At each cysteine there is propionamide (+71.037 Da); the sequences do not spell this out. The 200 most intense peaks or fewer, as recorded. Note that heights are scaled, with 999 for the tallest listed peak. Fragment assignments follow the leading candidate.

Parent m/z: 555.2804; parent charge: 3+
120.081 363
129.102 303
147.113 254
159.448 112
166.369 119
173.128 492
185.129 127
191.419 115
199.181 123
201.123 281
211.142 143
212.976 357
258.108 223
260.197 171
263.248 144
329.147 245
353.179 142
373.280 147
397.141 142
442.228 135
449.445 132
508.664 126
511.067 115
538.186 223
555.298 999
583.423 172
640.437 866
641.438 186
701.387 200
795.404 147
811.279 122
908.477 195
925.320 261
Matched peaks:
m/z 147.113: y1
m/z 260.197: y2
m/z 373.280: y3
m/z 583.423: y5
m/z 640.437: y6
m/z 538.186: b4
m/z 811.279: b7
m/z 925.320: b8
m/z 129.102: y1-H2O
m/z 397.141: b7-H2O++
m/z 329.147: internal DNV
m/z 641.438: y6 13C
Suggested sequence: [Formyl]-HNEETGDNVGPLIIK, probability 85%
Modifications: formylation on the N-terminus
Monoisotopic mass: 1662.8213 Da
Backbone bonds with an ion: 8 of 14
Protein: CDGSH iron-sulfur domain-containing protein 1 (CISD1, Q3ZBU2)
Position in protein: 88-102
Species: Bos taurus
Neutral mass: 1662.819 Da
Residues whose order the peaks leave open: H1-E4, T5-D7, P11-L12

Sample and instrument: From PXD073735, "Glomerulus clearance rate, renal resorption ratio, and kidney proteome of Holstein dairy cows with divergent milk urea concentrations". The sample analysed here came from Bos taurus. Sample details: strain: German Holstein; material: kidney cortex and medulla; medium: total mixed ration, 15% crude protein. The digestion used trypsin. Data were collected on Q Exactive HF.